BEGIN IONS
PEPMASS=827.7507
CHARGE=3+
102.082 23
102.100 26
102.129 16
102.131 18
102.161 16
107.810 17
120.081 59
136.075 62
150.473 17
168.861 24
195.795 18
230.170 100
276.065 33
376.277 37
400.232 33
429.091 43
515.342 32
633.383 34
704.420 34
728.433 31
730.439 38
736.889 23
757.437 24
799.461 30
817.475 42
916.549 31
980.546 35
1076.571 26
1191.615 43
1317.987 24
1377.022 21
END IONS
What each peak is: y_1+ +K[TMT6plex] (376.277), y_3+ +QE (633.383), y_4+ +A (704.420), y_6+ +FE (980.546), b_3+ +[TMT6plex]-SVV (515.342), b_5+ +SQ (730.439), b_6+ +S (817.475), b_7+ +V (916.549), b_8+ +C[Carbamidomethyl] (1076.571), b_9+ +D (1191.615), b_6-H2O+ (799.461), F immonium (120.081), Y immonium (136.075), whole tag (230.170)
Proposed sequence: [TMT6plex]-SVVSQSVC[Carbamidomethyl]DYFFEAQEK[TMT6plex] 90%
Formula: C105[13C]8H171N23[15N]2O35S; Mass error: +0.1 ppm; From protein: AP-3 complex subunit mu-1 (Ap3m1, P53676); Protein positions: 22-38; Order not fixed by the main ion series: S1-V3, S4-Q5, Y10-F11, F12-E13, Q15-E16

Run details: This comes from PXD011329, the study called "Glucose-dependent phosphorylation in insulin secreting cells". Sampled organism(s): Rattus norvegicus. Enzymatic digestion was performed using trypsin. The instrument was LTQ Orbitrap Elite.